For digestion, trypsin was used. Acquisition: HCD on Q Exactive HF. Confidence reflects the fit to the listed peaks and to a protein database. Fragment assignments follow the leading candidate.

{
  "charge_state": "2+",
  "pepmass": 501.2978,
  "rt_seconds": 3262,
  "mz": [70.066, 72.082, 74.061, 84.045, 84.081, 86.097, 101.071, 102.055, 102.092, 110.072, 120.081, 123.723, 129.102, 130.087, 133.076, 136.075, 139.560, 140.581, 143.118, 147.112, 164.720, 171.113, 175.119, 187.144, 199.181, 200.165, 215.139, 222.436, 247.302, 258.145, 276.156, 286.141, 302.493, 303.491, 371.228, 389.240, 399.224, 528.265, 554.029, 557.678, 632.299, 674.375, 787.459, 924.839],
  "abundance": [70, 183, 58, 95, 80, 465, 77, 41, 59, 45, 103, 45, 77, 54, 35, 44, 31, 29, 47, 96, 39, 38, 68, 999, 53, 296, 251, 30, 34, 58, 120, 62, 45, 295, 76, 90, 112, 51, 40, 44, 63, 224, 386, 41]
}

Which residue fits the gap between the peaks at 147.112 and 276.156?
Observed difference: 129.044. Matching residue: glutamate (E). Residue mass: 129.043.

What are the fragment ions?
147.11: y_1 +K, 276.16: y_2 +E, 389.24: y_3 +I, 674.38: y_6 +GDL, 787.46: y_7 +L, 215.14: b_2 +TL, 129.10: y_1-H2O, 130.09: y_1-NH3, 258.15: y_2-H2O, 371.23: y_3-H2O, 74.06: a_1, 187.14: a_2, 143.12: LG-CO internal, 171.11: LG internal, 286.14: LGD internal, 399.22: LLGD internal, 84.05: imm(E-H2O), 84.08: imm(K-NH3), 86.10: imm(L/I), 102.06: imm(E)

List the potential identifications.
1. TLLGDLIEK, very high

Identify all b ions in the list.
b2.

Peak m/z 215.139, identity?
The ion b_2 gives the peak at m/z 215.139; it corresponds to the first 2 residues (TL), charge 1+.

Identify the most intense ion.
m/z 187.144 = a_2; the first 2 residues (TL), charge 1+, minus CO.

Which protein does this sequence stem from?
Plexin A, isoform A (PlexA, Q9V491), residues 1446 to 1454 (shared; other genes: 1).